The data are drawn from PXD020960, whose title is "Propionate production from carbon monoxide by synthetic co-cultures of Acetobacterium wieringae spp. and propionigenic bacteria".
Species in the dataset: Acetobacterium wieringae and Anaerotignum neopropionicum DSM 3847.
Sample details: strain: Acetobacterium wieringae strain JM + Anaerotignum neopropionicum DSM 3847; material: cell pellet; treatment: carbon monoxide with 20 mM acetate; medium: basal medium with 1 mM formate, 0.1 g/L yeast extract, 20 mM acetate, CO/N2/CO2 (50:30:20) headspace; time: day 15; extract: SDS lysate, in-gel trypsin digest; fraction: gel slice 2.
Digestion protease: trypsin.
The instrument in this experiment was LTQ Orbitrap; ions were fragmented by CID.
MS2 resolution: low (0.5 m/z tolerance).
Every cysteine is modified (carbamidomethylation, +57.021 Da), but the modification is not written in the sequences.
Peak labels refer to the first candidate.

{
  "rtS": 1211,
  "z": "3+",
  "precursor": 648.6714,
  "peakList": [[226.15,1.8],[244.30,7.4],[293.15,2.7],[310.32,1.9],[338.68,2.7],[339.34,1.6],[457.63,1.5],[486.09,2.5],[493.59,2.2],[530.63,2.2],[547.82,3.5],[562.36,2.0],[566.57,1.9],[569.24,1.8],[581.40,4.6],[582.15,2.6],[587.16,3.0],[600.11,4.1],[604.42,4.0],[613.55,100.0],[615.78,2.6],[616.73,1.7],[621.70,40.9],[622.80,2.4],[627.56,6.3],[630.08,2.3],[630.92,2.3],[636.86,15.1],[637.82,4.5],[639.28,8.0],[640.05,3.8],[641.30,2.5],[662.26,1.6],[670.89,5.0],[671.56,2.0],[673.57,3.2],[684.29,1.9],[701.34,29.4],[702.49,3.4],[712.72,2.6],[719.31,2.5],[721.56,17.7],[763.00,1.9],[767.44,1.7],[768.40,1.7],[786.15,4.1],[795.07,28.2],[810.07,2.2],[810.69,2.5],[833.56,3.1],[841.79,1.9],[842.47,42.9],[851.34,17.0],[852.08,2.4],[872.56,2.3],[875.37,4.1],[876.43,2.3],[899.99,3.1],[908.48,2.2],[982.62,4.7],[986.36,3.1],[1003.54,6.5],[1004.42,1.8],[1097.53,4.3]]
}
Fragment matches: y2 244.30 | y10(2+) 613.55 | y11(2+) 670.89 | b6-H2O 701.34 | b6-H2O+i 702.49 | b6 719.31 | y12(2+) 721.56 | y13(2+) 795.07 | y14(2+) or b14(2+) 851.34 | y7 872.56 | y15(2+) 908.48
Putative IDs:
1. QNIFTDPQKPM(ox)RVEPK (confidence 0.99)
Calculated mass: 1942.9935 Da
Explained intensity: 47%
Observed mass: 1942.992 Da
Residues the ladder does not order: N2-I3, P7-K9, P10-E14, P15-K16